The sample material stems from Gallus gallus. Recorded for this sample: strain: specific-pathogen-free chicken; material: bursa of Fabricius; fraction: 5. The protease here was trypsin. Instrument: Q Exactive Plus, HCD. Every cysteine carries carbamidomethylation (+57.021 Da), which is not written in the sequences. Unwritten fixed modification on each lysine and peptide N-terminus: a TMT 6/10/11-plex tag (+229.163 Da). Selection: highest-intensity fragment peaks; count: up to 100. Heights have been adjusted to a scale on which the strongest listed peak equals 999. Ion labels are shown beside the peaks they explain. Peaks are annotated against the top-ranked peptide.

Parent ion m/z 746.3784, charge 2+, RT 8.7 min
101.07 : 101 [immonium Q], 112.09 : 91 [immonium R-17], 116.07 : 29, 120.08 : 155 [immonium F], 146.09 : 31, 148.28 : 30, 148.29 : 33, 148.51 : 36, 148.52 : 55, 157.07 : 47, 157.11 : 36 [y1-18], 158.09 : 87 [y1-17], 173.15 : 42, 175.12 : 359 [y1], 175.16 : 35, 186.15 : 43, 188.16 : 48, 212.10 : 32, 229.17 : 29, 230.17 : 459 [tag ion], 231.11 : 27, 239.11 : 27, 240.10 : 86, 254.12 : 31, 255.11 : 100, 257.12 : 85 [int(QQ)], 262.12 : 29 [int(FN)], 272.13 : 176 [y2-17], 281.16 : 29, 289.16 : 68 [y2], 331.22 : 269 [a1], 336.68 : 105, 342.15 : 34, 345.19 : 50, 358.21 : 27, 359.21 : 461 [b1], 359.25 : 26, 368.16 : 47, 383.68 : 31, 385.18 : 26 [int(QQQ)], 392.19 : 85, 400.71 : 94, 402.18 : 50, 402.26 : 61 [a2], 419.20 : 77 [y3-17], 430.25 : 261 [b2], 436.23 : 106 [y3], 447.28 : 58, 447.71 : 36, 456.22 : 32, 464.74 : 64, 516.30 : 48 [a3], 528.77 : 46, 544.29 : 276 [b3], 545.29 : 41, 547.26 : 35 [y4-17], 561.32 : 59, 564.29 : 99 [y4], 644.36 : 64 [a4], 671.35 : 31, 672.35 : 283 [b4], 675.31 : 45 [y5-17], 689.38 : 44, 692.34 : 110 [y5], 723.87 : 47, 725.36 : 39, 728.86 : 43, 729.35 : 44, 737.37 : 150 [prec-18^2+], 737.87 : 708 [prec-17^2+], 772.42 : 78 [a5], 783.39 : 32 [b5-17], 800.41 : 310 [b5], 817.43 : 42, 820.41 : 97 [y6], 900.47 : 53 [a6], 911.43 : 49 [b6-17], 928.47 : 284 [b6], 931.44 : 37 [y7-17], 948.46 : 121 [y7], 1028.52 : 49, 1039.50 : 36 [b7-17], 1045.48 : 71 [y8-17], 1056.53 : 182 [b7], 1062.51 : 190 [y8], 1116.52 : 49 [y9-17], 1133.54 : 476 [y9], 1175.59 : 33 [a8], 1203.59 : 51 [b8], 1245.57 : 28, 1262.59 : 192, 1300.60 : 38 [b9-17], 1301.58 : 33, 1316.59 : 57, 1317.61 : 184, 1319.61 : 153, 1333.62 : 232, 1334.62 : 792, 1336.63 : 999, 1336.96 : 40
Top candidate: EANQQQQFNR
How sure: 99%
Other candidates: -
Molecular formula: C59[13C]4H99N20[15N]O21
Monoisotopic mass: 1490.7429 Da
Share of listed intensity explained: 59%
Backbone bonds with an ion: 9 of 9
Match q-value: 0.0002
Species: Gallus gallus
Precursor neutral mass: 1490.742 Da
Order not shown by the fragments: none